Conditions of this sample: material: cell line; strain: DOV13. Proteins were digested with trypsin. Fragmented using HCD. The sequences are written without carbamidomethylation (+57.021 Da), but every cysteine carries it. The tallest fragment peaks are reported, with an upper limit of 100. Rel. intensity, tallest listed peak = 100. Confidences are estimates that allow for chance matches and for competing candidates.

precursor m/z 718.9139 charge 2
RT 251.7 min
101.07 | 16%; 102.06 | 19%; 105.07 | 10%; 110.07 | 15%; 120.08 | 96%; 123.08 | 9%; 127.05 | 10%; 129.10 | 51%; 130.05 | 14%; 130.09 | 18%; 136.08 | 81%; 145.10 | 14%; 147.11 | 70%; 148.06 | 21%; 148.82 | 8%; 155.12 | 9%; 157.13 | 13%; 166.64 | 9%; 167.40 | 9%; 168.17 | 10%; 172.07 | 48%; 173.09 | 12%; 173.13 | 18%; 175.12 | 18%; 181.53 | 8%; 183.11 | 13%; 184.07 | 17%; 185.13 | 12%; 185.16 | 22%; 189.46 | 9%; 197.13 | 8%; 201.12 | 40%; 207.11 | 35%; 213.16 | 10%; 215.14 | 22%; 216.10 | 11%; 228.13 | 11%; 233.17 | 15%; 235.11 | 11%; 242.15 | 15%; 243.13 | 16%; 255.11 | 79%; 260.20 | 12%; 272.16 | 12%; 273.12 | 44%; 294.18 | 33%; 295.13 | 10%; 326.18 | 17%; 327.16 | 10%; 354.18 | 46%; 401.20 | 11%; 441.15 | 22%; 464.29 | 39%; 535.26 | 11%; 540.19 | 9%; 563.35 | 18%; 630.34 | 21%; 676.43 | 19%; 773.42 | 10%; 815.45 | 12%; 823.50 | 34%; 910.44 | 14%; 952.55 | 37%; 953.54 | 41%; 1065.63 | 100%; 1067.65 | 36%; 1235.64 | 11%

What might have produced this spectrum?
GNTVLEFLVGLFK
ID confidence: 99%

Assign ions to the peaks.
1065.63 y9; 120.08 Imm-F; 255.11 b3-H2O; 147.11 y1; 129.10 y1-H2O; 172.07 b2; 354.18 b4-H2O; 273.12 b3; 201.12 TV internal; 464.29 y4; 952.55 y8; 823.50 y7; 294.18 y2; 185.16 VL-CO internal; 215.14 LE-CO internal; 676.43 y6; 102.06 Imm-E; 173.13 TV-CO internal; 130.09 y1-NH3; 563.35 y5; 243.13 LE internal; 183.11 TV-H2O internal; 216.10 NT internal; 213.16 VL internal

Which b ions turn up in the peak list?
b2 and b3.